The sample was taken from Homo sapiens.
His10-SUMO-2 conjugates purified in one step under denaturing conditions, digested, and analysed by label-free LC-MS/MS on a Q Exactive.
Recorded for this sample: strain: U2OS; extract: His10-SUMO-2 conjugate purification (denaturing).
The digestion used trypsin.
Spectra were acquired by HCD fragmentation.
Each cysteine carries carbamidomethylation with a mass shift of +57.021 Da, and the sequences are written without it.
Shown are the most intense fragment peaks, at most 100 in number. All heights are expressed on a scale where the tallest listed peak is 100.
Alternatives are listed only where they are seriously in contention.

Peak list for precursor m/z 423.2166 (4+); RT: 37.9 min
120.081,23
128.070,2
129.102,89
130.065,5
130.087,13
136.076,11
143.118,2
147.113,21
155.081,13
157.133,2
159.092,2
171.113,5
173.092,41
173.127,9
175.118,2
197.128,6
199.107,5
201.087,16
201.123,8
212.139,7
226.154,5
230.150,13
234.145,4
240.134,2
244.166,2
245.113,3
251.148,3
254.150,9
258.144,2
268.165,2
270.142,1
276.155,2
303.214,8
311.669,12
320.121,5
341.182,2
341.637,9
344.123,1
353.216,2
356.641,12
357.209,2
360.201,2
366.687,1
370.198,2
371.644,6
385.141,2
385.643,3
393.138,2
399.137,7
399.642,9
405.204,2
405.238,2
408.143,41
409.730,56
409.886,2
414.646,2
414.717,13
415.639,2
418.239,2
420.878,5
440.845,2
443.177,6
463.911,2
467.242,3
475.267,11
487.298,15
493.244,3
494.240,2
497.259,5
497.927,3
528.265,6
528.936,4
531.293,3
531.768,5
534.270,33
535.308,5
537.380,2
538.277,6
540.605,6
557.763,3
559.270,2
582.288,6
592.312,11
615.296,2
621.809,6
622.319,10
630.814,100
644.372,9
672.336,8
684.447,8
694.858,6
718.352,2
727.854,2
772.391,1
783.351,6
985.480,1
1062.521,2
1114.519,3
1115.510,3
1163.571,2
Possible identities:
* AETKPTEDLRSWEK, 99%
Formula: C73H116N20O26 | Mass error: +0.2 ppm | Share of listed intensity explained: 46%
Fragment matches:
129.102 y(1)-H2O
130.087 y(1)-NH3
147.113 y(1)
159.092 immonium W
173.092 a(2)
201.087 b(2)
258.144 y(2)-H2O
276.155 y(2)
409.730 y(6)^2
420.878 y(10)^3
443.177 PTED internal
467.242 y(7)^2
493.244 b(9)^2
497.259 y(12)^3
531.768 y(8)^2
582.288 y(9)^2
621.809 y(10)-H2O^2
630.814 y(10)^2
694.858 y(11)^2
985.480 b(9)
1062.521 y(8)
1163.571 y(9)